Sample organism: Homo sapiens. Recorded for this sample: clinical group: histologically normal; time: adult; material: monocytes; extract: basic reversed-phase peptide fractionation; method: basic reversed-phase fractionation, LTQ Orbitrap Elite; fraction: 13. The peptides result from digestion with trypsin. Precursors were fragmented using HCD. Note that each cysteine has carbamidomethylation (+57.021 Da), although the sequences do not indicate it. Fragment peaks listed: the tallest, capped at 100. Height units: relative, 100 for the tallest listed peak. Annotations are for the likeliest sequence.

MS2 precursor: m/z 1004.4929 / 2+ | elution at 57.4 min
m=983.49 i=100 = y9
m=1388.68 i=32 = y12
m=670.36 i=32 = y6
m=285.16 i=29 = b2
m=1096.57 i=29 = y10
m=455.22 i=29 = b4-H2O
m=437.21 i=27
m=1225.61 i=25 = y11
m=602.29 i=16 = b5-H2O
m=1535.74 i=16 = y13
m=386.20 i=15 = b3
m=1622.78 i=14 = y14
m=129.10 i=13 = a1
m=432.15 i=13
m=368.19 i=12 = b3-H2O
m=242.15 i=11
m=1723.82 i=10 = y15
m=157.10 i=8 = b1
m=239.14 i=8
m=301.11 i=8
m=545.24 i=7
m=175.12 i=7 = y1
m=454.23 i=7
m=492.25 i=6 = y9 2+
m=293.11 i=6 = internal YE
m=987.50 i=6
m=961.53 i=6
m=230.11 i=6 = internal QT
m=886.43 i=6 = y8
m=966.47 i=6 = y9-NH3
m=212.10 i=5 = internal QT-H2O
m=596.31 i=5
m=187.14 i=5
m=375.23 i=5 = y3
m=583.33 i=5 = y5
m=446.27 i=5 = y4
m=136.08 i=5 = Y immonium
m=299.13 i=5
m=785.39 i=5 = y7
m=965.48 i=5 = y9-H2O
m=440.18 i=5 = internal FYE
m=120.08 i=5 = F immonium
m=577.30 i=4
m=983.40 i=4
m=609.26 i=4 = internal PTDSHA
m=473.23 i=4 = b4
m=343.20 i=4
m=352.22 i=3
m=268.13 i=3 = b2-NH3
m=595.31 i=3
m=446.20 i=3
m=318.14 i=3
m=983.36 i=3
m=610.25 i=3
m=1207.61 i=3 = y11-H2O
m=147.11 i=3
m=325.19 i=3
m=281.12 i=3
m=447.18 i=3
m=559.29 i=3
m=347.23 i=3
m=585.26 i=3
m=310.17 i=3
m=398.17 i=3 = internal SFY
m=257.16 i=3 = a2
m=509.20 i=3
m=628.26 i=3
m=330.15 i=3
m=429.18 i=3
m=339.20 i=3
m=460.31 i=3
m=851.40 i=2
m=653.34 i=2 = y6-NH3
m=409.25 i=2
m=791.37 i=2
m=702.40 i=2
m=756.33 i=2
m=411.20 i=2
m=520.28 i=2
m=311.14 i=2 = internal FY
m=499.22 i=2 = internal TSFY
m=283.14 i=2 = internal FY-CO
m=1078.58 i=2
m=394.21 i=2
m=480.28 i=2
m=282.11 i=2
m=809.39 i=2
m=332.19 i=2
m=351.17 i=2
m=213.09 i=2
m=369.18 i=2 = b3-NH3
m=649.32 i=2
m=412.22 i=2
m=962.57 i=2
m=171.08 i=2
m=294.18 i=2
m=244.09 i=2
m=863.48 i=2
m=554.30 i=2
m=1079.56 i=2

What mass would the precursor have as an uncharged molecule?
(m/z − 1.00728) × 2 = 2006.971 Da.

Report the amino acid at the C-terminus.
Arginine [R].

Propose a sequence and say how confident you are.
[Carbamyl]-IQTSFYELPTDSHASLR (prob. 0.99)

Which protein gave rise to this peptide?
Transportin-3 (TNPO3, Q9Y5L0), residues 71 to 87.

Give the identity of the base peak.
Identity of m/z 983.49: y9 - the last 9 residues (PTDSHASLR), charge 1+.

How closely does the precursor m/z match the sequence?
The theoretical value, m/z 1004.4922, yields a relative error of +0.7 ppm.